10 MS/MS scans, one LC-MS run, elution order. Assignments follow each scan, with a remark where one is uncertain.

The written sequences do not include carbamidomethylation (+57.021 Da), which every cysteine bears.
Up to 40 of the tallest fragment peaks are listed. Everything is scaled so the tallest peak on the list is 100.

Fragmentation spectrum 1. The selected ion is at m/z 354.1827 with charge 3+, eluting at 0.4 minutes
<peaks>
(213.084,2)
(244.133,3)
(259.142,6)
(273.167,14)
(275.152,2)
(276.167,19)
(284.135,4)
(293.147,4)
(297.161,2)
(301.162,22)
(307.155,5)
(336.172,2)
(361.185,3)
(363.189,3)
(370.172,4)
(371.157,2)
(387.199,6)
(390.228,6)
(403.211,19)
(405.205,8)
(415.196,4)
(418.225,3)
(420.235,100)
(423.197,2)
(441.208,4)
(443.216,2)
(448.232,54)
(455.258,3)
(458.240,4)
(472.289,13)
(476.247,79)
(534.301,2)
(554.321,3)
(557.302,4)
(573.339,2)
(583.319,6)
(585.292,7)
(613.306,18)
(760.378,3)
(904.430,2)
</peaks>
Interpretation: no peptide assigned

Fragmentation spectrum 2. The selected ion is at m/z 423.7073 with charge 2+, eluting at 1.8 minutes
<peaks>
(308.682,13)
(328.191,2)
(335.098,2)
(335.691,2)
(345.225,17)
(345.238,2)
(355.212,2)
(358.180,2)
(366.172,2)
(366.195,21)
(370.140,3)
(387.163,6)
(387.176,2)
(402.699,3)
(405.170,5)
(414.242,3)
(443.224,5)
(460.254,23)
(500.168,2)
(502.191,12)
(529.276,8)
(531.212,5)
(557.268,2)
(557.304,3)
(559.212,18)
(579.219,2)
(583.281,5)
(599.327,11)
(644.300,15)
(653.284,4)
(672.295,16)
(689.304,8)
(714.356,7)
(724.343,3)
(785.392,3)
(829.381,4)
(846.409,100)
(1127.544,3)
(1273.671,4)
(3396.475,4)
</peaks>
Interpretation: DDRDGIR (firm)
Chemical formula: C32H55N13O14
Order not fixed by the main ion series: none
Marked peaks:
308.682: y5++
345.225: y3
366.195: y6++
370.140: b3-NH3
387.163: b3
443.224: y4-NH3
460.254: y4
502.191: b4
559.212: b5
599.327: y5-NH3
644.300: a6
672.295: b6
714.356: y6-NH3
846.409: p

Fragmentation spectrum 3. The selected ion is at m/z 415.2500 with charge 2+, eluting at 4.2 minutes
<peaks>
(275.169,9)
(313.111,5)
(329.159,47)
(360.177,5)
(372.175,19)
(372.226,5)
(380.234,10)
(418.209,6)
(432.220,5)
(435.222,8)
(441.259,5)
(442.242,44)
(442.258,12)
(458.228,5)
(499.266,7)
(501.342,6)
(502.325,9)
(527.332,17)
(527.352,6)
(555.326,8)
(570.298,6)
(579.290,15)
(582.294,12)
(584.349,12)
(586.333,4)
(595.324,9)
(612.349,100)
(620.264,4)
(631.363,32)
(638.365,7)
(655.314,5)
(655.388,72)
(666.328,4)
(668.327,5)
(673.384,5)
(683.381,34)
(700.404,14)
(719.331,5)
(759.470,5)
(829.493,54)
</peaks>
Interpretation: RGDIIGAK (good)
Chemical formula: C35H64N12O11
Order not fixed by the main ion series: G2-D3
Marked peaks:
275.169: y3
329.159: b3
442.242: b4
501.342: y5
527.332: a5
555.326: b5
584.349: a6
595.324: b6-NH3
612.349: b6
655.388: y7-H2O
673.384: y7
683.381: b7
829.493: p

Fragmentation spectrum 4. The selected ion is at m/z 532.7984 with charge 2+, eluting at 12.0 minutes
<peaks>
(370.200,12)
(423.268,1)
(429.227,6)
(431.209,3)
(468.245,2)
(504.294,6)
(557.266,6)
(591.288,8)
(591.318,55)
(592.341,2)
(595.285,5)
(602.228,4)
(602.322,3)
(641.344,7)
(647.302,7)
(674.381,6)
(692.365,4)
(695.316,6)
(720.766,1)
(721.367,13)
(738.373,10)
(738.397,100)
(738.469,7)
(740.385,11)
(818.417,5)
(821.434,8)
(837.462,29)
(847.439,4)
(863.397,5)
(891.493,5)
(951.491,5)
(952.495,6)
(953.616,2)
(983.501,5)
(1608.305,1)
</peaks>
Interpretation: INVFSSNKR (good)
Chemical formula: C46H77N15O14
Order not fixed by the main ion series: S6-R9
Marked peaks:
504.294: y4
591.318: y5
721.367: y6-NH3
738.397: y6
837.462: y7
951.491: y8

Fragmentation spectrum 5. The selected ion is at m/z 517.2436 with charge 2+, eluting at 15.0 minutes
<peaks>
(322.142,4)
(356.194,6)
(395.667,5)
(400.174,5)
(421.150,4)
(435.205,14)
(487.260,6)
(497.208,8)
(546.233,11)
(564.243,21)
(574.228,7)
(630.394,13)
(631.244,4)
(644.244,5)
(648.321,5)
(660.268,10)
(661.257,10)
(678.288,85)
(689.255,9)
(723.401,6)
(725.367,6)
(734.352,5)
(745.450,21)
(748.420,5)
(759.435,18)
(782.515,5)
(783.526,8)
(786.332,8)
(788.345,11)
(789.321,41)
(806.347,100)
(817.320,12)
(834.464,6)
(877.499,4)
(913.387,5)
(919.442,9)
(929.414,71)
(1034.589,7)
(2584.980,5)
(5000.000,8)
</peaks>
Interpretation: NLQNEMER (firm)
Chemical formula: C40H68N14O16S
Order not fixed by the main ion series: M6-R8
Marked peaks:
356.194: b3
435.205: y3
546.233: y4-H2O
564.243: y4
660.268: y5-H2O
661.257: y5-NH3
678.288: y5
788.345: y6-H2O
789.321: y6-NH3
806.347: y6
919.442: y7

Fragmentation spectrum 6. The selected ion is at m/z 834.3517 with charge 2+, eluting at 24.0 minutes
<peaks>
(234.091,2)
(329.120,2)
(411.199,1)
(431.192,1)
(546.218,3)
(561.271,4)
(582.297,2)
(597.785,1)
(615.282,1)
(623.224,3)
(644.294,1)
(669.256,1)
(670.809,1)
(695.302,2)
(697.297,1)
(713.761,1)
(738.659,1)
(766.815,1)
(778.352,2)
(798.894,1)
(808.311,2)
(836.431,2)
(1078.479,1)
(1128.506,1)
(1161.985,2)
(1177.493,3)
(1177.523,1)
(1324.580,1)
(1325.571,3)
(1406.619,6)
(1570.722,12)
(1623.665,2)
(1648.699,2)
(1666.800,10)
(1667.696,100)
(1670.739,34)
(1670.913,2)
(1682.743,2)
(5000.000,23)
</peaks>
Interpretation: TCPCAAFPSDDDRR (good)
Chemical formula: C66H102N22O25S2
Order not fixed by the main ion series: T1-C2, P3-A5, A6-F7, P8-D10, D11-R14
Marked peaks:
234.091: a2
561.271: y4
695.302: y12-NH3++
808.311: b7
1078.479: y9
1406.619: y12
1667.696: p

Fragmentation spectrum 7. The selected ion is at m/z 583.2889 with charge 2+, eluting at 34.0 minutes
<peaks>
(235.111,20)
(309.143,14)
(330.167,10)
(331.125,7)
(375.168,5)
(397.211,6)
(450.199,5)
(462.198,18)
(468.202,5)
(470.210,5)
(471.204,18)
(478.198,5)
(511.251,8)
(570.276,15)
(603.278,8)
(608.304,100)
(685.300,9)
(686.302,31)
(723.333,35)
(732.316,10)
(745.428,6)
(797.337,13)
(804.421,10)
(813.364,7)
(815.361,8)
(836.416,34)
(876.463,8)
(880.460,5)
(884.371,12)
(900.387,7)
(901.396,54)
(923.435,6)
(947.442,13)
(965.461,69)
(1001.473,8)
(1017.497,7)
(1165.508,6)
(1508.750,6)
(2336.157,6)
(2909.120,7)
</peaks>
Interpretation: SIEIDPNYSK (firm)
Chemical formula: C51H80N12O19
Order not fixed by the main ion series: S1-I2, Y8-K10
Marked peaks:
330.167: b3
375.168: internal PNY
397.211: y3
462.198: internal PNYS
511.251: y4
608.304: y5
723.333: y6
836.416: y7
947.442: y8-H2O
965.461: y8

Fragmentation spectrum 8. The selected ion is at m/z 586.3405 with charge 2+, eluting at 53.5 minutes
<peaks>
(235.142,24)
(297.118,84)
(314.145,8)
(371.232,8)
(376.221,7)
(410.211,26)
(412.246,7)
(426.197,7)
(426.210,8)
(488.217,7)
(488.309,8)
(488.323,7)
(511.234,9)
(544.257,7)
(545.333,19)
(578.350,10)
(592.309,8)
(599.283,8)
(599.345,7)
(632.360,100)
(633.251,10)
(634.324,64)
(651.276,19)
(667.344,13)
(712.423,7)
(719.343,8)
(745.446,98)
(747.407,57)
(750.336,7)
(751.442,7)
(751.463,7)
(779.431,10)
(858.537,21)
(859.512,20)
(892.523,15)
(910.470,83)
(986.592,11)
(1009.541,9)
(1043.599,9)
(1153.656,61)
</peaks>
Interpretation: QGQLLSGLIDK (firm)
Chemical formula: C51H90N14O17
Order not fixed by the main ion series: L8-K11
Marked peaks:
297.118: b3-NH3
314.145: b3
371.232: internal LLSG
410.211: b4-NH3
488.309: y4
545.333: y5
632.360: y6
667.344: b7-NH3
745.446: y7
779.431: b8-H2O
858.537: y8
892.523: b9-H2O
986.592: y9
1043.599: y10
Likely also present: YVYLMNELK [z=2] - y5 634.324, y6 747.407, y7 910.470, y8 1009.541

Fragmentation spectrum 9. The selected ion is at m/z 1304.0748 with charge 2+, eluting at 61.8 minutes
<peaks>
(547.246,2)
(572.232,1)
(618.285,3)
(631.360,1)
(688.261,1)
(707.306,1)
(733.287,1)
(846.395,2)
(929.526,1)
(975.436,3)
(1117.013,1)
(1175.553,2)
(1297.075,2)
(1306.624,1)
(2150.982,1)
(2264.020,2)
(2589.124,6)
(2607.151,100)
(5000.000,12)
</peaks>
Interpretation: IDDVNGQESSCQVTVEDLAENER (good)
Chemical formula: C103H167N31O46S
Order not fixed by the main ion series: I1-D3, V4-V13, T14-V15, D17-L18, E20-R23
Marked peaks:
547.246: y4
618.285: y5
846.395: y7
975.436: y8
1175.553: y10
2264.020: y20
2607.151: p

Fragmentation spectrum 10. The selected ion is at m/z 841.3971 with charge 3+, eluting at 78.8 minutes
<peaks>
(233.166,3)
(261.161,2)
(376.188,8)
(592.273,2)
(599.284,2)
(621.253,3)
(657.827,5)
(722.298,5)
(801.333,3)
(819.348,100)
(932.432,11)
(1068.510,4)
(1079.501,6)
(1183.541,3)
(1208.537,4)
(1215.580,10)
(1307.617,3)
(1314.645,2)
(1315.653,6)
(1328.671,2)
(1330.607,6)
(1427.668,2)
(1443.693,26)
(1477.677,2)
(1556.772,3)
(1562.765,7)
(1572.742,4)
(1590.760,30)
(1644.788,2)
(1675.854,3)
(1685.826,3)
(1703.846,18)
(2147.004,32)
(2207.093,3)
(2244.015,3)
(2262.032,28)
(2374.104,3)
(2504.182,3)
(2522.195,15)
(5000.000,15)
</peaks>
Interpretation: unassigned

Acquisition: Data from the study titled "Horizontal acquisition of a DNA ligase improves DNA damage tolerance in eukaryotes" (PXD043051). The sample derives from Adineta vaga. Recorded for this sample: material: whole animal soluble protein extract. For digestion, trypsin was used. The spectra were recorded on timsTOF Pro.